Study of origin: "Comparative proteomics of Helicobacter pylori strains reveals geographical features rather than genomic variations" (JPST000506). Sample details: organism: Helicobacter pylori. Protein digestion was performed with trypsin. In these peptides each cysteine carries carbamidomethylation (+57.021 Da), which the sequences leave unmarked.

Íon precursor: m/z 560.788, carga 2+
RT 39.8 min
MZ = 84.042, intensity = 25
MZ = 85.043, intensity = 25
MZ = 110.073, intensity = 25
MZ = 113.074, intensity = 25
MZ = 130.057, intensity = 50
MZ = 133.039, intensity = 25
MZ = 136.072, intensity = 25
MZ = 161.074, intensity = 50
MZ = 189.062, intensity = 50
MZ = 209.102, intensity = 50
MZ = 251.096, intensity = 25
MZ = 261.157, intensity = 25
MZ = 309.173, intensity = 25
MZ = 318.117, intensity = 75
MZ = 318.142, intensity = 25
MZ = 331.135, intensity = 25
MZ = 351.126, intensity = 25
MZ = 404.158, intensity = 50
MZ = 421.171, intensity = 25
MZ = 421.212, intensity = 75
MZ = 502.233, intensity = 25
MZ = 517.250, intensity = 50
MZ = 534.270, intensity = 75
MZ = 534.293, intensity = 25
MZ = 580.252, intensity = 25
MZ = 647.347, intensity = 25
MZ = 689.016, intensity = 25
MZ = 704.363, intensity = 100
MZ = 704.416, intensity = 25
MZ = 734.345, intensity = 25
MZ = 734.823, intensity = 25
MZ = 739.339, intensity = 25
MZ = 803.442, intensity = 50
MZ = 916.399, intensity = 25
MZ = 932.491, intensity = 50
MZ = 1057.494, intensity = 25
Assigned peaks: 261.157 y2 | 534.270 y4 | 647.347 y5 | 704.363 y6 | 803.442 y7 | 932.491 y8 | 318.117 b3 | 404.158 y3-NH3 | 517.250 y4-NH3 | 161.074 a2
Proposed peptides:
* GMEVGLICNK 99%
Modified residues: only the fixed ones; Calculated monoisotopic mass: 1119.5417 Da; Cleavages seen: 6 of 9; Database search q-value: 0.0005; Order not fixed by the main ion series: G1-M2, I7-C8, N9-K10